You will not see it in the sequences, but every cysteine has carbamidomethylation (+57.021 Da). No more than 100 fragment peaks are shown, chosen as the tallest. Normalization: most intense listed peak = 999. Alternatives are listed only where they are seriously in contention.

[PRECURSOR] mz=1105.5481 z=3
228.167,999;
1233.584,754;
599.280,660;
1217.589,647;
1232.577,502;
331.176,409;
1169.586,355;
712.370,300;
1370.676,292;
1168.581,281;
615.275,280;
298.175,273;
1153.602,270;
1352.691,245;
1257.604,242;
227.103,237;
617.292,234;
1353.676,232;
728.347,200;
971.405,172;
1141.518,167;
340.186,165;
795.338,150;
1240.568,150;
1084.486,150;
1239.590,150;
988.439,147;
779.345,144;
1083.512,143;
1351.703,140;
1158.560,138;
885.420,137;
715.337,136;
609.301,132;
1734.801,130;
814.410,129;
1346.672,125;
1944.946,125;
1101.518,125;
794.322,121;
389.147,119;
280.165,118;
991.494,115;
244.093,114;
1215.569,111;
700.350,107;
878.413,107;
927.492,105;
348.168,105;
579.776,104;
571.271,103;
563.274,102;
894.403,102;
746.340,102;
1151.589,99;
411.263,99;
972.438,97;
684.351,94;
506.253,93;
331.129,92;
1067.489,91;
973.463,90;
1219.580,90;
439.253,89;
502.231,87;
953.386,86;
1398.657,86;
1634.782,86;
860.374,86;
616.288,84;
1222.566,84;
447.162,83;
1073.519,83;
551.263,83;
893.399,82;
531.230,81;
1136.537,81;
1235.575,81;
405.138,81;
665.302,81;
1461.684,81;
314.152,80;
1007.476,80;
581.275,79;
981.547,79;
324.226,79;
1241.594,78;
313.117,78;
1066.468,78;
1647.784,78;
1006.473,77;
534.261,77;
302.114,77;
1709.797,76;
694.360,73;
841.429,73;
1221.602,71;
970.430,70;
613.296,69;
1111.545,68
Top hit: QDSLSSQNQLGVLPLSWDIP(ox)ELVNMGQW(ox)K
Estimated confidence: 0.40
Other contenders: QDSLSSQNQLGVLPLSWDIPELVNM(ox)GQW(ox)K - 0.20; QDSLSSQNQLGVLPLSWDIP(ox)ELVNM(ox)GQWK - 0.10; anything else - 0.30
The site of the modification is ambiguous.
Neutral mass: 3313.622 Da
Peak labels for the first candidate:
b2 244.093
int PLS-H2O 280.165
int PLS 298.175
b3-H2O 313.117
int LPL 324.226
b3 331.129
y2-H2O 331.176
int SWD 389.147
int LSWD 502.231
y4 534.261
int PLSWD 599.280
y10 2+ 617.292
y5 665.302
b7 746.340
y6 779.345
b8 860.374
y7 878.413
b9-H2O 970.430
b9-NH3 971.405
b9 988.439
y8 991.494
a10 1073.519
b10-H2O 1083.512
b10-NH3 1084.486
b10 1101.518
b11-NH3 1141.518
b11 1158.560
y10-H2O 1215.569
y10 1233.584
b12-H2O 1239.590
b12-NH3 1240.568
b12 1257.604
y11 1346.672
b13-H2O 1352.691
b13-NH3 1353.676
b13 1370.676
y12 1461.684
y13 1647.784
y14 1734.801
y16 1944.946

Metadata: Material from Homo sapiens was analysed. Protease: trypsin. Fragment ions were generated by HCD.